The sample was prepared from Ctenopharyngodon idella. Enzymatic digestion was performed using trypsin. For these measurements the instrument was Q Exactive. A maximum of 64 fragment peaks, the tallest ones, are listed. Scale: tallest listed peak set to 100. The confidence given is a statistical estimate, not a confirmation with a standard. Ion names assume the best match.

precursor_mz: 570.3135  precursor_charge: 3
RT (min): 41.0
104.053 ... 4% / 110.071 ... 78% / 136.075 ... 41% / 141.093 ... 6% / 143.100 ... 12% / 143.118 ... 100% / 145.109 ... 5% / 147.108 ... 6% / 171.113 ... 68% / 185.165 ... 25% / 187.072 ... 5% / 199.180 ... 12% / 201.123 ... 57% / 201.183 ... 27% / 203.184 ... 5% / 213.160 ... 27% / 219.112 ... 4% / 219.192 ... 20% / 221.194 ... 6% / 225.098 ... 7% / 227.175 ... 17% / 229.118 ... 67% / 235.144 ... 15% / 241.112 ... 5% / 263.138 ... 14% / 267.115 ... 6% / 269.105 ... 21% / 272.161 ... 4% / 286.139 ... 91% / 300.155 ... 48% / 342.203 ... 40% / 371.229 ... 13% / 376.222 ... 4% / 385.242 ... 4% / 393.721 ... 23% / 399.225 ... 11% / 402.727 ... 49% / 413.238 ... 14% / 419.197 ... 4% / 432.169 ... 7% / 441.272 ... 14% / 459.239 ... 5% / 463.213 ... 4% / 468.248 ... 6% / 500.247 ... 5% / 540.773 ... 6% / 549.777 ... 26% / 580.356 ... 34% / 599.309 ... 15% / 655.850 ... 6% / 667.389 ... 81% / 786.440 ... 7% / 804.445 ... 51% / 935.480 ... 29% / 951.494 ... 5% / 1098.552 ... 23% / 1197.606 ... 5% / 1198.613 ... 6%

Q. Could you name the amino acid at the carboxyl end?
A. That is glutamate (E).

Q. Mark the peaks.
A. 580.356 = y2; 667.389 = y3; 804.445 = y4; 402.727 = y4(2+); 935.480 = y5; 468.248 = y5(2+); 1098.552 = y6; 549.777 = y6(2+); 1197.606 = y7; 599.309 = y7(2+); 655.850 = y8(2+); 171.113 = b2; 286.139 = b3; 399.225 = b4; 786.440 = y4-18; 393.721 = y4-18(2+); 459.239 = y5-18(2+); 540.773 = y6-18(2+); 143.118 = a2; 371.229 = a4; 185.165 = int LV-28; 187.072 = int AD; 199.180 = int LL-28; 201.123 = int DL-28; 213.160 = int LV; 225.098 = int HS; 227.175 = int LL; 229.118 = int DL; 235.144 = int VY-28; 241.112 = int MH-28; 263.138 = int VY; 269.105 = int MH; 300.155 = int ADL; 342.203 = int DLL; 376.222 = int LVY; 413.238 = int ADLL; 432.169 = int YMH; 104.053 = imm. M; 110.071 = imm. H; 136.075 = imm. Y; 1198.613 = y7 M+1

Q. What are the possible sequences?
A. VADLLVYMHSK(itraq8)E, very strong

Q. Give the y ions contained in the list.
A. y2, y3, y4, y5, y6, y7 and y8.

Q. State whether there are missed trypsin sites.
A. Missed sites: 1, after K11.